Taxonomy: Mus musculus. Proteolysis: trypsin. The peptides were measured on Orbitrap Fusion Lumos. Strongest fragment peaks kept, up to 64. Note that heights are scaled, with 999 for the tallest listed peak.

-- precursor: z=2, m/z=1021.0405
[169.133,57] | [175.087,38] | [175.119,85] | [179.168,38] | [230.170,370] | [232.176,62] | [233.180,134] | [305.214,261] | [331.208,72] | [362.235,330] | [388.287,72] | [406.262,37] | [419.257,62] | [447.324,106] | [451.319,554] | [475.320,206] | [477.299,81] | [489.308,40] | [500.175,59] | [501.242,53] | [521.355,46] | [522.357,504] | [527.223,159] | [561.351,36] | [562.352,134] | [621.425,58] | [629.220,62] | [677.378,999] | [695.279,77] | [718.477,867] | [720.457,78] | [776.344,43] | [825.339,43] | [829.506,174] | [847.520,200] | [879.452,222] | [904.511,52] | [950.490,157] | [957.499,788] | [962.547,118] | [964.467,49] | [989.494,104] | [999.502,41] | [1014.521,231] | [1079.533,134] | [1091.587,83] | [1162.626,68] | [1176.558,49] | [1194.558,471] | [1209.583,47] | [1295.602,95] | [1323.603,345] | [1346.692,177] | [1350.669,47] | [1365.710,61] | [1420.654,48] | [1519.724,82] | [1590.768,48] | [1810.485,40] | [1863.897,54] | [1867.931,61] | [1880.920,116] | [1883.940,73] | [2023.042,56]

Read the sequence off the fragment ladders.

Precursor (2+) at m/z 1021.0405: neutral mass 2040.066 Da.

Series: y; read from: C-terminus; start: water plus a proton (19.018):
y1 451.319: +432.301 = K(+304.21)
y2 522.357: +71.038 = A
y3 621.425: +99.068 = V
y4 718.477: +97.052 = P
y5 847.520: +129.043 = E
y6 962.547: +115.027 = D
y7 1091.587: +129.040 = E
y8 1162.626: +71.039 = A
Remainder from the last y ion to MH+: 878.45 = a gap, not read here

Stepping through the b ions from the N-terminus, beginning from a proton (1.007):
b1 362.235: +361.228 = G with the terminal +304.21
b2 475.320: +113.085 = L/I
b3 562.352: +87.032 = S
b4 677.378: +115.026 = D
b 879.452: +202.074 = tentatively A + M, or C + V, or D + S, order unknown
b 950.490: +71.038 = A
b 1079.533: +129.043 = E
b 1194.558: +115.025 = D
b 1323.603: +129.045 = E
b 1420.654: +97.051 = P
b 1519.724: +99.070 = V
b 1590.768: +71.044 = A
The last b ion falls 432.30 short of MH+ minus water, which corresponds to K(+304.21)

These singly charged ions give only part of the sequence: [TMTpro]-GLSD[202.074]AEDEPVAK[TMTpro]. L stands for leucine or isoleucine, which have the same mass.

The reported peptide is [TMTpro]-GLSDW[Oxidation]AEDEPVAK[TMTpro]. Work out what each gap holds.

Gap 202.074 -> W[Oxidation] (202.074)
Whole peptide: calculated 2040.066 Da, measured 2040.066.

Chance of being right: 0.90
Annotation:
* 451.319 = y1
* 522.357 = y2
* 621.425 = y3
* 718.477 = y4
* 847.520 = y5
* 962.547 = y6
* 1091.587 = y7
* 1162.626 = y8
* 362.235 = b1
* 475.320 = b2
* 562.352 = b3
* 677.378 = b4
* 879.452 = b5
* 950.490 = b6
* 1079.533 = b7
* 1194.558 = b8
* 1323.603 = b9
* 1420.654 = b10
* 1519.724 = b11
* 1590.768 = b12
* 829.506 = y5-H2O
* 1346.692 = y9-H2O
* 1176.558 = b8-H2O
* 447.324 = a2
* 1295.602 = a9
* 305.214 = whole tag